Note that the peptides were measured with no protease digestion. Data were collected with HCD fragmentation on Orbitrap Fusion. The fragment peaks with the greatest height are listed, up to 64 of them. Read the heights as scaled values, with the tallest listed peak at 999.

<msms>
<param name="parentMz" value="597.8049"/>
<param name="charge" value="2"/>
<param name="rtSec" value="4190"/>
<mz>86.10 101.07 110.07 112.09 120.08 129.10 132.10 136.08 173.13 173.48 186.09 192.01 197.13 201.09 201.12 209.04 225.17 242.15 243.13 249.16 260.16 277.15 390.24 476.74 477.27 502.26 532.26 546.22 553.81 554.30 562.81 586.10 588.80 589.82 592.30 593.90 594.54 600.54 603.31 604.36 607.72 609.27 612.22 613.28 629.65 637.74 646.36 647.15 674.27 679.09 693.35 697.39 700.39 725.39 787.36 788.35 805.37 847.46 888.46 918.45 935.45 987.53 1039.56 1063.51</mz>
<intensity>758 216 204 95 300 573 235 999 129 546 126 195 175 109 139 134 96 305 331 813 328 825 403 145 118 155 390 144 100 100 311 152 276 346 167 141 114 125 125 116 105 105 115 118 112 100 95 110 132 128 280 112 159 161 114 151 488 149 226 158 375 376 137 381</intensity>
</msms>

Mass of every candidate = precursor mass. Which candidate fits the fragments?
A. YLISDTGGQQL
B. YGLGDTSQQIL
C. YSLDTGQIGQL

A

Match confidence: very strong, 99%
Fragment matches: 132.10 is y1 +L, 260.16 is y2 +Q, 502.26 is y5 +GGQ, 603.31 is y6 +T, 805.37 is y8 +SD, 918.45 is y9 +I, 277.15 is b2 +YL, 390.24 is b3 +I, 477.27 is b4 +S, 592.30 is b5 +D, 693.35 is b6 +T, 935.45 is b9 +GGQ, 1063.51 is b10 +Q, 242.15 is y2-H2O, 243.13 is y2-NH3, 787.36 is y8-H2O, 788.35 is y8-NH3, 249.16 is a2, 588.80 is p-H2O 2+, 173.13 is int IS-CO, 186.09 is int GQ, 201.12 is int IS, 86.10 is immonium L/I, 101.07 is immonium Q, 136.08 is immonium Y